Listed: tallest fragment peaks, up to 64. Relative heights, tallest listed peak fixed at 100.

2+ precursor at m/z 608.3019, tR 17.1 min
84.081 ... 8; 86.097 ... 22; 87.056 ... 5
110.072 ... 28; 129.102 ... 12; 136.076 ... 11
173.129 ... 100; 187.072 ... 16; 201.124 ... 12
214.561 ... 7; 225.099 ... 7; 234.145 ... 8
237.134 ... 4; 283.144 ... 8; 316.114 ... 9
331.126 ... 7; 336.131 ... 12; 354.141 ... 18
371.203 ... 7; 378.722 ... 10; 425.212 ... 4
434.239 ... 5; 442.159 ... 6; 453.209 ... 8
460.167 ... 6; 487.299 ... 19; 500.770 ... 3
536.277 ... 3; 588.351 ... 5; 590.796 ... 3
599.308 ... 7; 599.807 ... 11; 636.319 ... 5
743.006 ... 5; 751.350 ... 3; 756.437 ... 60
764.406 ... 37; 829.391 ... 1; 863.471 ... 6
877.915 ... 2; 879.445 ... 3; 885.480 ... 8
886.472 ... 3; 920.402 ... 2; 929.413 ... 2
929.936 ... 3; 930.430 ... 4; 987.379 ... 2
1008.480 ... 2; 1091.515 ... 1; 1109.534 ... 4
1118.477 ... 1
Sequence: GSGEEPATPSRK - fairly high, 90%
Precursor error: +0.1 ppm
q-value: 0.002
Order not shown by the fragments: G1-S2, G3-E4, P6-A7, P9-K12
Matched peaks: immonium K-NH3 = 84.081 | y(1)-H2O = 129.102 | int. GEE = 316.114 | b(4) = 331.126 | y(7)(2+) = 378.722 | y(8)-H2O(2+) = 434.239 | b(5)-H2O = 442.159 | b(5) = 460.167 | y(4) = 487.299 | y(10)(2+) = 536.277 | y(5) = 588.351 | y(7) = 756.437 | y(8) = 885.480

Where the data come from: The specimen is from Mus musculus. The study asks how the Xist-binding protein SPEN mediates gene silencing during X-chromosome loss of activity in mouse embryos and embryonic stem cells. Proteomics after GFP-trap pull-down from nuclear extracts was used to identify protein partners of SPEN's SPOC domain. Sample conditions: material: nuclear extract; extract: GFP-trap immunoprecipitate. Proteins were subjected to digestion with trypsin. Spectra from Q Exactive HF-X, fragmentation method HCD.